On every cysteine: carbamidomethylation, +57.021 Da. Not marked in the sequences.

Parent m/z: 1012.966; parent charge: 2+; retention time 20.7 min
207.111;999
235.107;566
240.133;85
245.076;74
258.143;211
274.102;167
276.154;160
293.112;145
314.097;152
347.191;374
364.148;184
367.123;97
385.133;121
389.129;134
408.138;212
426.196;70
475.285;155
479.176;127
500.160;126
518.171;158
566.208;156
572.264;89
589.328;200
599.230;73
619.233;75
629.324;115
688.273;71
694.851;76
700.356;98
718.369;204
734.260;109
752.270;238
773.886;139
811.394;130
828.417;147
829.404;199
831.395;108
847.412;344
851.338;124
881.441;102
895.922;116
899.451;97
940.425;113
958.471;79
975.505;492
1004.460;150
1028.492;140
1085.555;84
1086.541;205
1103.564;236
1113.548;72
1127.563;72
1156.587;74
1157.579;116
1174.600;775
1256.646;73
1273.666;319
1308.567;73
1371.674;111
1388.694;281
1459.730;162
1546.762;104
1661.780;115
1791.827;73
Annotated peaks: {"276.15": "y2+ +EK", "347.19": "y3+ +A", "475.29": "y4+ +K", "589.33": "y5+ +N", "718.37": "y6+ +E", "847.41": "y7+ +E", "975.51": "y8+ +K", "1103.56": "y9+ +Q", "1174.60": "y10+ +A", "1273.67": "y11+ +V", "1388.69": "y12+ +D", "694.85": "y12++", "1459.73": "y13+ +A", "1546.76": "y14+ +S", "773.89": "y14++", "1661.78": "y15+ +D", "831.40": "y15++", "895.92": "y16++ +E", "235.11": "b2+ +AY", "364.15": "b3+ +E", "479.18": "b4+ +D", "566.21": "b5+ +S", "752.27": "b7+ +AD", "851.34": "b8+ +V", "258.14": "y2-H2O+", "700.36": "y6-H2O+", "829.40": "y7-H2O+", "958.47": "y8-NH3+", "1085.56": "y9-H2O+", "1086.54": "y9-NH3+", "1156.59": "y10-H2O+", "1157.58": "y10-NH3+", "1256.65": "y11-NH3+", "1371.67": "y12-NH3+", "619.23": "b6-H2O+", "734.26": "b7-H2O+", "207.11": "a2+", "1004.46": "p-NH3++", "245.08": "ED internal", "274.10": "DSA internal", "293.11": "YE internal", "389.13": "DSAD internal", "408.14": "YED internal"}
ID: AYEDSADVAQKEENKAEK
Est. probability: 99%
Next best: n/a
Modifications: none
Intensity explained: 81%
Source protein: ABC transporter related (Fjoh_4996, A5F9X7)
Residues whose order the peaks leave open: A1-Y2, E17-K18

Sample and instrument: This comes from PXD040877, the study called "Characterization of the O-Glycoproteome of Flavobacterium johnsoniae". Sample organism: Flavobacterium johnsoniae UW101. Proteolytic enzyme: trypsin. The instrument was Orbitrap Fusion Lumos.